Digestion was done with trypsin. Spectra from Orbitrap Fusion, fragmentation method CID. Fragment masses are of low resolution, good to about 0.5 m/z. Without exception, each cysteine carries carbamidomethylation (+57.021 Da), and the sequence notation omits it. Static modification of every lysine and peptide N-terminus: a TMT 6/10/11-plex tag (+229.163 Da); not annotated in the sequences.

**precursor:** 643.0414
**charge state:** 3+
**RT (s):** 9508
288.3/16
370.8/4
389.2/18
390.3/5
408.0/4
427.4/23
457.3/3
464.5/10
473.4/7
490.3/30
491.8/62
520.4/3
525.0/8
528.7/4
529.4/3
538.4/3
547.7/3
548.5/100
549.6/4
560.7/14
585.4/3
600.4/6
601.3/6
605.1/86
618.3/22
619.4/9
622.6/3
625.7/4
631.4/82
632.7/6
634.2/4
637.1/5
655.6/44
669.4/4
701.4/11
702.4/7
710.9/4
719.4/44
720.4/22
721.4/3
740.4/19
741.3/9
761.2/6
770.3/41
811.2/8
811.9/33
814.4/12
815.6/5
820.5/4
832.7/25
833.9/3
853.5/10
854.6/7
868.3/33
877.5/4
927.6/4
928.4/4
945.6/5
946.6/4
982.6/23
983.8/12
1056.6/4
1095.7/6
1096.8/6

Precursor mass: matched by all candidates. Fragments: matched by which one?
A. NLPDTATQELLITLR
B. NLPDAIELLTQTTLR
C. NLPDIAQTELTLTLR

Choice B (NLPDAIELLTQTTLR). Compare the matched b and y ions: 5 for A, 14 for B and 7 for C.

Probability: 0.99
Peak identities: 288.3 y2; 389.2 y3; 490.3 y4; 618.3 y5; 719.4 y6; 945.6 y8; 473.4 y8++; 457.3 b2; 669.4 b4; 740.4 b5; 853.5 b6; 427.4 b6++; 982.6 b7; 491.8 b7++; 1095.7 b8; 548.5 b8++; 605.1 b9++; 655.6 b10++; 770.3 b12++; 820.5 b13++; 600.4 y5-H2O; 601.3 y5-NH3; 701.4 y6-H2O; 464.5 y8-H2O++; 1056.6 y9-H2O; 868.3 b14-H2O++; 390.3 y3 isotope; 619.4 y5 isotope; 720.4 y6 isotope; 741.3 b5 isotope; 854.6 b6 isotope; 983.8 b7 isotope